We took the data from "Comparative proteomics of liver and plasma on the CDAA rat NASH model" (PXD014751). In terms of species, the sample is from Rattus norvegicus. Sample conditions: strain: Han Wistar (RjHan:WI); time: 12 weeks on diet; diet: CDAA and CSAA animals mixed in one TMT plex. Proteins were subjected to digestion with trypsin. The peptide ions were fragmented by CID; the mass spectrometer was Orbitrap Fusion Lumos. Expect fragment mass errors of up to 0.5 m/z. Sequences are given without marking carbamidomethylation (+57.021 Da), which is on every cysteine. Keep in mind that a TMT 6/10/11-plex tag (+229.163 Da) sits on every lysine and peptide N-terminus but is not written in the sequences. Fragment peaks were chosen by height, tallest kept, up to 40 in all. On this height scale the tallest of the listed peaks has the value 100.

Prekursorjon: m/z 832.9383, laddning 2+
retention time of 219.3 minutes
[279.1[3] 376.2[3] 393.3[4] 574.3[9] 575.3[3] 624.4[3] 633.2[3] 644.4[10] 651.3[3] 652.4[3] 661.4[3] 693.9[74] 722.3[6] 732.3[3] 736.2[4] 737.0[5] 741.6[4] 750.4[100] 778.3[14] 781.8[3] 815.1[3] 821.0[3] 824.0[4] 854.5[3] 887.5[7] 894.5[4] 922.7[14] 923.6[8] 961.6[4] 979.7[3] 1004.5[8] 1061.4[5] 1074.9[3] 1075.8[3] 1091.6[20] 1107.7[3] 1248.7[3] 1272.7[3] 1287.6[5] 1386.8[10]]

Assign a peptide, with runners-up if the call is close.
1) YPSSNPESPVVIF: 99%

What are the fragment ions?
y2 at 279.1, b1 at 393.3, y5 at 574.3, y5 13C at 575.3, y6-NH3 or b10++ at 644.4, y6 at 661.4, a5 at 750.4, b5 at 778.3, p-H2O++ at 824.0, y8 at 887.5, b7 at 1004.5, b8 at 1091.6, y12 at 1272.7, b10 at 1287.6, b11 at 1386.8

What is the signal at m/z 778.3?
For m/z 778.3, the assignment is b5: the first 5 residues (YPSSN), charge 1+.

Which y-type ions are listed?
y2, y5, y6, y8 and y12.

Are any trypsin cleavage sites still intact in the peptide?
Missed sites: 0.